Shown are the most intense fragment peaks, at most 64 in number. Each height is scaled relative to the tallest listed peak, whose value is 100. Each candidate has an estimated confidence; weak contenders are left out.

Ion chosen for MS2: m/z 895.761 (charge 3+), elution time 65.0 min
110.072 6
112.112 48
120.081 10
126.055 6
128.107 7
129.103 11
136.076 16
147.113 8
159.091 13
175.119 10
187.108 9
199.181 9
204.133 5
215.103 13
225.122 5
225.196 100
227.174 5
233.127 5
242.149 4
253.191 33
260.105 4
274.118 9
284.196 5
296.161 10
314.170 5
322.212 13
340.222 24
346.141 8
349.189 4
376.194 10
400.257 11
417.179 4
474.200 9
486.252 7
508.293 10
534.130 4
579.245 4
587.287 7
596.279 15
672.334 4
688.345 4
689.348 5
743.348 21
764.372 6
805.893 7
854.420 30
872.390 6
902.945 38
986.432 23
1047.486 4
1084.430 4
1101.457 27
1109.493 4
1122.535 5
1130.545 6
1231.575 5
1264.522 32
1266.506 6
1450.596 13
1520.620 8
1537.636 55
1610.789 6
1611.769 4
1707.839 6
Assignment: DVMAGLMYPPPLYDAHELWHAMK, probability 0.99
PTMs: none
Formula: C124H181N29O32S3
Monoisotopic mass: 2684.2590 Da
Explained intensity: 27%
Bonds covered: 13 of 22
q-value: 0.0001
Neutral mass: 2684.261 Da
Order not shown by the fragments: D1-V2, M7-Y8, P11-D14, A15-L18, A21-M22
Identified fragments: y15++ 902.945, y14++ 854.420, Y immonium 136.076, b2 215.103, W immonium 159.091, y1-H2O 129.103, a2 187.108, b5 474.200, y1 147.113, b3 346.141, b6 587.287, y4 486.252, y13++ 805.893, y13 1610.789, y14 1707.839, H immonium 110.072, y9 1122.535, y3 349.189, internal-AGL 242.149, y5 672.334, internal-MAG 260.105, b4 417.179

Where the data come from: The sample was prepared from Homo sapiens. Proteins were cut into peptides with trypsin. The instrument in this experiment was Orbitrap Fusion Lumos; ions were fragmented by HCD.